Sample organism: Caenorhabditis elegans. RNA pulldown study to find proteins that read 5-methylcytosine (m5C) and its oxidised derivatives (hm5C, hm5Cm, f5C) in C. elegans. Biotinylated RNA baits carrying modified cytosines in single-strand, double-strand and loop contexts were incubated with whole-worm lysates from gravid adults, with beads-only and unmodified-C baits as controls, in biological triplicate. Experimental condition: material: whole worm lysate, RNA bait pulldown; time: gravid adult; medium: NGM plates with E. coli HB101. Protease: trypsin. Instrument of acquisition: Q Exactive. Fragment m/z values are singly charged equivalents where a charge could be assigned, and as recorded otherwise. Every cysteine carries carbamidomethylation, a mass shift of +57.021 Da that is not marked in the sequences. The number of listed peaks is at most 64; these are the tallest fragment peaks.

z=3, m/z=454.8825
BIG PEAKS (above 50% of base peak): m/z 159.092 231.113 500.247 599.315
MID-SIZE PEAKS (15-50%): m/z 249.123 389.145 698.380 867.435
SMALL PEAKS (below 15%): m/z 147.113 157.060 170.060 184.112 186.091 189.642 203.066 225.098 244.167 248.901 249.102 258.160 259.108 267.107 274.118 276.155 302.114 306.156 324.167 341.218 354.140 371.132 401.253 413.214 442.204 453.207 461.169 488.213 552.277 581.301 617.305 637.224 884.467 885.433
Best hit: EFSDWVVSHEK [near certain]
Calculated monoisotopic mass: 1361.6252 Da | Precursor error: +0.4 ppm | Matched intensity: 68% | Residues whose order the peaks leave open: F2-D4
Assignments: {"y1": 147.11, "Imm-W": 159.09, "SD internal": 203.07, "SH internal": 225.10, "a2": 249.12, "b2-H2O": 259.11, "HE internal": 267.11, "DW-CO internal": 274.12, "y2": 276.16, "DW internal": 302.11, "VSH-H2O internal": 306.16, "VSH internal": 324.17, "SHE internal": 354.14, "SDW internal": 389.15, "y3": 413.21, "VSHE internal": 453.21, "b4-H2O": 461.17, "SDWV internal": 488.21, "y4": 500.25, "y5-H2O": 581.30, "y5": 599.32, "y10^2+": 617.31, "y6": 698.38, "y7-NH3": 867.44, "y7": 884.47}